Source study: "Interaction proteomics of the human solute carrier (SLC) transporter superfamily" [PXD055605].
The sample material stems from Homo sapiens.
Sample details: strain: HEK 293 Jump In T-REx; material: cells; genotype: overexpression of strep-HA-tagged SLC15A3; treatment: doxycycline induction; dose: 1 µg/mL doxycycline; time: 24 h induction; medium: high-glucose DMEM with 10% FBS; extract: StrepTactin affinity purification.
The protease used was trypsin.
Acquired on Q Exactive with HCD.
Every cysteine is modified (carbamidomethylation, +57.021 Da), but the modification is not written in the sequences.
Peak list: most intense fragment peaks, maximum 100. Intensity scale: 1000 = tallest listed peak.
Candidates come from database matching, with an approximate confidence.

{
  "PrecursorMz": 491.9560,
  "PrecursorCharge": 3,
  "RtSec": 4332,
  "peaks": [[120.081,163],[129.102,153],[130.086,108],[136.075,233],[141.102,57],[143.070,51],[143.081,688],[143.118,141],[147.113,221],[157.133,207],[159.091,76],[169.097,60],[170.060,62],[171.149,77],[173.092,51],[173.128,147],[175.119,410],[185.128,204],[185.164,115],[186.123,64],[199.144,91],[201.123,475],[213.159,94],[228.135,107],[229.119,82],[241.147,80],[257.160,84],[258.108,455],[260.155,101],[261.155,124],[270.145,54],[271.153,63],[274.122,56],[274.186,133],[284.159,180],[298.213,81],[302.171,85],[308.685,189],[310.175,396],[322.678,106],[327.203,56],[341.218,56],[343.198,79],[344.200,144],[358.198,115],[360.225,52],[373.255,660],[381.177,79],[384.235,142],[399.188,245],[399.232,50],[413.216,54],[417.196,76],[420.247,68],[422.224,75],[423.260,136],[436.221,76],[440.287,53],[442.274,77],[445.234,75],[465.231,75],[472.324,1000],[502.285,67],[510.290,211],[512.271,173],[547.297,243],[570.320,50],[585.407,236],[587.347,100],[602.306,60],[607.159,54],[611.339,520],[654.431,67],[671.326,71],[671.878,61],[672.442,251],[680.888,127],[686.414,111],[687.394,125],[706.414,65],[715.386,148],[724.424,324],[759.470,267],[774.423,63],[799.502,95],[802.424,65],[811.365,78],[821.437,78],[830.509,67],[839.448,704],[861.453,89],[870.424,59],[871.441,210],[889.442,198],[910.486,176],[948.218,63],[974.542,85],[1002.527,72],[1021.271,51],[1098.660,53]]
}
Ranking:
* LNRYPASSLVVVR	99%
PTMs: none; Chemical formula: C66H112N20O18; Calculated mass: 1472.8463 Da; Precursor error: -0.1 ppm; Share of listed intensity explained: 37%; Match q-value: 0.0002; Protein match: Transmembrane protein 59 (TMEM59, Q9BXS4)
Fragment ions: imm Y at 136.075; y1 at 175.119; b2 at 228.135; y2-NH3 at 257.160; y2 at 274.186; internal VVV at 298.213; b5++ at 322.678; b6++ at 358.198; y3 at 373.255; b3 at 384.235; b8-H2O++ at 436.221; b8++ at 445.234; y4 at 472.324; b4 at 547.297; y5 at 585.407; y6-H2O at 654.431; y12-H2O++ at 671.878; y6 at 672.442; y12++ at 680.888; a6 at 687.394; b6 at 715.386; y7 at 759.470; a7 at 774.423; b7 at 802.424; y8 at 830.509; a8 at 861.453; b8-H2O at 871.441; b8 at 889.442; a9 at 974.542; b9 at 1002.527